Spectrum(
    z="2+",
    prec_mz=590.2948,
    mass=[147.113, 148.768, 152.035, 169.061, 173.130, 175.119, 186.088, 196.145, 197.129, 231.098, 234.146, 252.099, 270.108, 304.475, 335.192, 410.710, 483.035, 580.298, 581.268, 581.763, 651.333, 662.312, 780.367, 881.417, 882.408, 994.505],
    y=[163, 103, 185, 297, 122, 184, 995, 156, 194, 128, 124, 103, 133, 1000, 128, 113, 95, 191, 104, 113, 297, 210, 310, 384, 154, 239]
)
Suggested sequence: GQLTEASSATSK
Est. probability: 99%
Molecular formula: C47H82N14O21 | Calculated monoisotopic mass: 1178.5779 Da | Backbone bonds with an ion: 8 of 11 | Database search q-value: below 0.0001 | Order not fixed by the main ion series: G1-Q2, S7-A9
What each peak is: 186.09 b2 | 881.42 y9 | 780.37 y8 | 169.06 b2-17 | 651.33 y7 | 994.51 y10 | 580.30 y6 | 147.11 y1 | 335.19 y3 | 231.10 internal-TE | 234.15 y2

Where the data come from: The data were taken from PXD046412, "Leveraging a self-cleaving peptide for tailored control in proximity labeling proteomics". The sample analysed here came from Homo sapiens. Sample conditions: material: cells; extract: streptavidin pull-down of biotinylated proteins. Protease for the digest: trypsin. Source instrument: Q Exactive HF. Fragment peaks have been charge-reduced to 1+ wherever their charge could be determined.